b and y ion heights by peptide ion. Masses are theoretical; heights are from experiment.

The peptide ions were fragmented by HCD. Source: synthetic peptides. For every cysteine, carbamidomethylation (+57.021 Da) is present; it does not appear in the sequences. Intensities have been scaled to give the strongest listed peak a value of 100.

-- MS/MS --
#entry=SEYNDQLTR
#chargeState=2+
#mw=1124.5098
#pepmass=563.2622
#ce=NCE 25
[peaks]
pk 175.119 9 [y1]
pk 217.082 58 [b2]
pk 276.167 19 [y2]
pk 380.145 9 [b3]
pk 389.251 14 [y3]
pk 455.225 40 [y7(2+)]
pk 494.188 3 [b4]
pk 517.309 17 [y4]
pk 519.746 2 [y8(2+)]
pk 609.215 4 [b5]
pk 632.336 30 [y5]
pk 746.379 57 [y6]
pk 850.358 2 [b7]
pk 909.442 100 [y7]

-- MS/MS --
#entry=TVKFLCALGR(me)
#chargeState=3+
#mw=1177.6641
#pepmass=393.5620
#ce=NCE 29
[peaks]
pk 189.135 52 [y1]
pk 201.123 38 [b2]
pk 246.156 53 [y2]
pk 359.240 86 [y3]
pk 430.277 100 [y4]
pk 476.287 28 [b4]
pk 489.781 36 [y8(2+)]
pk 589.371 9 [b5]
pk 590.308 61 [y5]
pk 703.392 55 [y6]
pk 850.460 42 [y7]

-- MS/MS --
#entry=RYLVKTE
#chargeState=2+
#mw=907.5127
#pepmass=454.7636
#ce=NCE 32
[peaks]
pk 148.060 30 [y1]
pk 249.108 53 [y2]
pk 320.172 4 [b2]
pk 377.203 9 [y3]
pk 381.237 43 [b6(2+)]
pk 433.256 24 [b3]
pk 476.271 2 [y4]
pk 532.324 69 [b4]
pk 660.419 100 [b5]
pk 761.467 2 [b6]

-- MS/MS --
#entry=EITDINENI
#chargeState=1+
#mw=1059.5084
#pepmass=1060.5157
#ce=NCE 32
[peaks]
pk 132.102 4 [y1]
pk 243.134 50 [b2]
pk 246.145 21 [y2]
pk 344.182 10 [b3]
pk 459.209 100 [b4]
pk 572.293 15 [b5]
pk 686.336 7 [b6]

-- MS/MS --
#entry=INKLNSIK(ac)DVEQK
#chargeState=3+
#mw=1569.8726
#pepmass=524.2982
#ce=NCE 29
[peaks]
pk 147.113 9 [y1]
pk 228.134 9 [b2]
pk 275.171 15 [y2]
pk 335.698 4 [b6(2+)]
pk 356.229 9 [b3]
pk 392.240 1 [b7(2+)]
pk 394.711 16 [y6(2+)]
pk 404.214 11 [y3]
pk 451.253 5 [y7(2+)]
pk 469.313 5 [b4]
pk 494.769 2 [y8(2+)]
pk 503.282 21 [y4]
pk 534.806 3 [b9(2+)]
pk 583.356 5 [b5]
pk 608.333 2 [y10(2+)]
pk 618.309 55 [y5]
pk 670.388 31 [b6]
pk 672.380 31 [y11(2+)]
pk 712.891 2 [b12(2+)]
pk 729.402 83 [y12(2+)]
pk 783.472 10 [b7]
pk 788.415 100 [y6]
pk 901.499 6 [y7]
pk 988.531 6 [y8]
pk 1068.605 1 [b9]
pk 1102.574 11 [y9]
pk 1215.658 8 [y10]

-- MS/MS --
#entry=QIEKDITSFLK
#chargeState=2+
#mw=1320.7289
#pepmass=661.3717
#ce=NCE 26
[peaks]
pk 147.113 50 [y1]
pk 242.150 50 [b2]
pk 260.197 38 [y2]
pk 371.193 12 [b3]
pk 476.279 12 [y8(2+)]
pk 494.297 12 [y4]
pk 531.777 25 [b9(2+)]
pk 540.800 12 [y9(2+)]
pk 595.345 25 [y5]
pk 597.342 12 [y10(2+)]
pk 708.429 25 [y6]
pk 823.456 62 [y7]
pk 951.551 50 [y8]
pk 1062.547 25 [b9]
pk 1080.594 100 [y9]
pk 1175.631 25 [b10]

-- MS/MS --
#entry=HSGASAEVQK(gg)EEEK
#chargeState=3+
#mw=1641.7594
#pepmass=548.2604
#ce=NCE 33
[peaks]
pk 147.113 20 [y1]
pk 225.098 13 [b2]
pk 276.155 12 [y2]
pk 405.198 12 [y3]
pk 440.189 12 [b5]
pk 511.226 40 [b6]
pk 534.241 21 [y4]
pk 640.269 100 [b7]
pk 739.337 26 [b8]
pk 753.358 12 [y13(2+)]
pk 776.378 55 [y5]
pk 904.437 32 [y6]
pk 1003.505 10 [y7]

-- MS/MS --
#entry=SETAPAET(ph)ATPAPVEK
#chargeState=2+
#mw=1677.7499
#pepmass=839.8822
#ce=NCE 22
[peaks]
pk 147.113 3 [y1]
pk 217.082 4 [b2]
pk 276.155 3 [y2]
pk 318.130 10 [b3]
pk 389.167 19 [b4]
pk 472.277 17 [y4]
pk 640.366 30 [y6]
pk 645.802 100 [y12(2+)]
pk 681.321 20 [y13(2+)]
pk 731.845 14 [y14(2+)]
pk 741.414 13 [y7]
pk 812.451 4 [y8]
pk 993.465 6 [y9]
pk 1039.398 11 [b10]
pk 1207.488 8 [b12]
pk 1290.598 56 [y12]
pk 1361.635 3 [y13]

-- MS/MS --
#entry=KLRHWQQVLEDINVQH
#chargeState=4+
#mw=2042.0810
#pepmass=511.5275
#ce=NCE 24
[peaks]
pk 156.077 11 [y1]
pk 192.106 2 [y3(2+)]
pk 249.127 5 [y4(2+)]
pk 284.135 7 [y2]
pk 305.669 5 [y5(2+)]
pk 326.519 3 [b7(3+)]
pk 359.542 4 [b8(3+)]
pk 363.182 1 [y6(2+)]
pk 383.204 14 [y3]
pk 397.237 2 [b9(3+)]
pk 440.251 3 [b10(3+)]
pk 478.593 12 [b11(3+)]
pk 484.246 2 [y8(2+)]
pk 489.275 11 [b7(2+)]
pk 497.247 48 [y4]
pk 538.809 35 [b8(2+)]
pk 595.351 25 [b9(2+)]
pk 610.331 5 [y5]
pk 659.873 14 [b10(2+)]
pk 717.386 100 [b11(2+)]
pk 725.358 6 [y6]
pk 773.928 10 [b12(2+)]
pk 830.950 4 [b13(2+)]
pk 854.400 3 [y7]

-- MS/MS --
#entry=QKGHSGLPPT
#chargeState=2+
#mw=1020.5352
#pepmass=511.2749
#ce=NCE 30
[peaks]
pk 120.066 9 [y1]
pk 217.118 34 [y2]
pk 314.171 100 [y3]
pk 354.687 3 [y7(2+)]
pk 403.219 12 [b8(2+)]
pk 447.246 2 [y9(2+)]
pk 451.241 2 [b4]
pk 451.746 8 [b9(2+)]
pk 708.367 22 [y7]
pk 765.389 2 [y8]
pk 805.432 4 [b8]

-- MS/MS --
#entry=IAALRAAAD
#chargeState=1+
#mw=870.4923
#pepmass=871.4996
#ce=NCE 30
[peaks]
pk 185.128 11 [b2]
pk 256.166 29 [b3]
pk 525.351 54 [b5]
pk 596.388 12 [b6]
pk 616.341 8 [y6]
pk 667.425 13 [b7]
pk 687.378 8 [y7]
pk 738.462 100 [b8]

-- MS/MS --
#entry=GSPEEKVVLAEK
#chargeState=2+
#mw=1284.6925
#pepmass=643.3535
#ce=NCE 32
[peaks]
pk 145.061 3 [b2]
pk 147.113 9 [y1]
pk 276.155 6 [y2]
pk 347.193 7 [y3]
pk 371.156 1 [b4]
pk 460.277 7 [y4]
pk 500.199 2 [b5]
pk 522.800 2 [y9(2+)]
pk 559.345 6 [y5]
pk 571.327 100 [y10(2+)]
pk 614.843 6 [y11(2+)]
pk 658.413 9 [y6]
pk 727.362 3 [b7]
pk 786.508 8 [y7]
pk 826.430 3 [b8]
pk 915.551 13 [y8]
pk 939.515 2 [b9]
pk 1010.552 2 [b10]
pk 1044.594 7 [y9]
pk 1139.594 2 [b11]
pk 1141.646 6 [y10]

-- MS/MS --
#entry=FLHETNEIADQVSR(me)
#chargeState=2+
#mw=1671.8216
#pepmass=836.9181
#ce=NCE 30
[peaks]
pk 189.135 4 [y1]
pk 398.219 33 [b3]
pk 503.294 14 [y4]
pk 527.261 16 [b4]
pk 618.321 4 [y5]
pk 689.358 14 [y6]
pk 706.842 100 [y12(2+)]
pk 763.384 10 [y13(2+)]
pk 802.442 16 [y7]
pk 871.394 5 [b7]
pk 931.484 6 [y8]
pk 1045.527 19 [y9]
pk 1146.575 55 [y10]
pk 1275.618 39 [y11]